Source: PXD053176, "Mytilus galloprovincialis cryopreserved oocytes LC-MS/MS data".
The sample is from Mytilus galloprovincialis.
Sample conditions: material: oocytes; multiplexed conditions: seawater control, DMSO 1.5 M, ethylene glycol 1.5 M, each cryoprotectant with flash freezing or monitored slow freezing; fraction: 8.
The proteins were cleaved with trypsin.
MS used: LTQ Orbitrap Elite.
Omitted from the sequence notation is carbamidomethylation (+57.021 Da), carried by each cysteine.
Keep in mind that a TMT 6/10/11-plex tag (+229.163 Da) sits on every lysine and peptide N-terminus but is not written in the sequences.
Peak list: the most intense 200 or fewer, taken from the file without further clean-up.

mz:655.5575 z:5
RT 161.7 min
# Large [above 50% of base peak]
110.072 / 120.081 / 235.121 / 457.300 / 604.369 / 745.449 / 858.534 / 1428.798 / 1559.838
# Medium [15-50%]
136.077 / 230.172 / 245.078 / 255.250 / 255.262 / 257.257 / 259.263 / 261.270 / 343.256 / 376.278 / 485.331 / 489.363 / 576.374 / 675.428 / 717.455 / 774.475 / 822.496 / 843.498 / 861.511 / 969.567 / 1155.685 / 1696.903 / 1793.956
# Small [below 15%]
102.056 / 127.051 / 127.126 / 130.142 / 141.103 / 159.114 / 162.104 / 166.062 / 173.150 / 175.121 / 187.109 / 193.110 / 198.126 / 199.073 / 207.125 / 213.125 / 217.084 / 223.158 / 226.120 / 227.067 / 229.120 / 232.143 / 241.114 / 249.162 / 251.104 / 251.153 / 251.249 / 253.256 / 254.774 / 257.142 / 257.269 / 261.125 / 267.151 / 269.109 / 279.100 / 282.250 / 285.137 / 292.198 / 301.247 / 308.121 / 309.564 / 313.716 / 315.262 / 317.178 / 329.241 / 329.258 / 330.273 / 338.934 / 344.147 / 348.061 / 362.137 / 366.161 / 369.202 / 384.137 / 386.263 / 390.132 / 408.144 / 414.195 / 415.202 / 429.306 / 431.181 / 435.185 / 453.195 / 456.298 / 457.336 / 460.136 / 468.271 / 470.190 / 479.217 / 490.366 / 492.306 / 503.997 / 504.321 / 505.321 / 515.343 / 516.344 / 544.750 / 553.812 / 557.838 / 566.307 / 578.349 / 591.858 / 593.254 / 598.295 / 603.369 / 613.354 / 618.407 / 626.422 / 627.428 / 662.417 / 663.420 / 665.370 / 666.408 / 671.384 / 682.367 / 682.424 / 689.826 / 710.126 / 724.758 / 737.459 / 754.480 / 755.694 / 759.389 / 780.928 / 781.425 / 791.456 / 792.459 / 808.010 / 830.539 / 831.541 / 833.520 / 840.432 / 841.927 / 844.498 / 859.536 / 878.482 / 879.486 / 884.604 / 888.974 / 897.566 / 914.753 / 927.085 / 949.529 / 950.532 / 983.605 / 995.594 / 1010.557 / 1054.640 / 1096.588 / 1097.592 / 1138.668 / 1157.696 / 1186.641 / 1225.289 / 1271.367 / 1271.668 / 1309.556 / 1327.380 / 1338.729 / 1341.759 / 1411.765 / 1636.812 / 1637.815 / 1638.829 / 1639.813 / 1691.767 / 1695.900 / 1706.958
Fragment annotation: 175.121 is y(1) | 232.143 is y(2) | 369.202 is y(3) | 468.271 is y(4) | 983.605 is y(7) | 492.306 is y(7)²⁺ | 1054.640 is y(8) | 1155.685 is y(9) | 578.349 is y(9)²⁺ | 1341.759 is y(10) | 671.384 is y(10)²⁺ | 1428.798 is y(11) | 1559.838 is y(12) | 1696.903 is y(13) | 566.307 is y(13)³⁺ | 1793.956 is y(14) | 343.256 is b(1) | 457.300 is b(2) | 604.369 is b(3) | 717.455 is b(4) | 774.475 is b(5) | 861.511 is b(6) | 1138.668 is y(9)-NH3 | 1411.765 is y(11)-NH3 | 840.432 is y(13)-NH3²⁺ | 888.974 is y(14)-NH3²⁺ | 843.498 is b(6)-H2O | 1186.641 is b(9)-H2O | 315.262 is a(1) | 429.306 is a(2) | 576.374 is a(3) | 833.520 is a(6) | 159.114 is SV-CO internal | 187.109 is SV internal | 207.125 is PH-CO internal | 217.084 is ED-CO internal | 227.067 is ED-H2O internal | 229.120 is VE internal | 235.121 is PH internal | 241.114 is HM-CO internal | 245.078 is ED internal | 251.104 is DY-CO internal | 269.109 is HM internal | 279.100 is DY internal | 344.147 is VED internal | 366.161 is PHM internal | 390.132 is EDY-H2O internal | 408.144 is EDY internal | 431.181 is SVED internal | 453.195 is PHMS internal | 457.336 is KV internal | 102.056 is Imm-E | 110.072 is Imm-H | 120.081 is Imm-F | 136.077 is Imm-Y | 230.172 is whole tag | 127.126 is reporter | 130.142 is reporter | 844.498 is b(6)-H2O M+1
Ranking:
* LNFLGSVEDYIPHMSWTASAKVHGR	firm
Modifications: only the fixed ones
Molecular formula: C143[13C]8H231N37[15N]2O40S
Theoretical neutral mass: 3272.7170 Da
Mass error: +10.4 ppm
Share of listed intensity explained: 54%
Backbone bonds with an ion: 18 of 24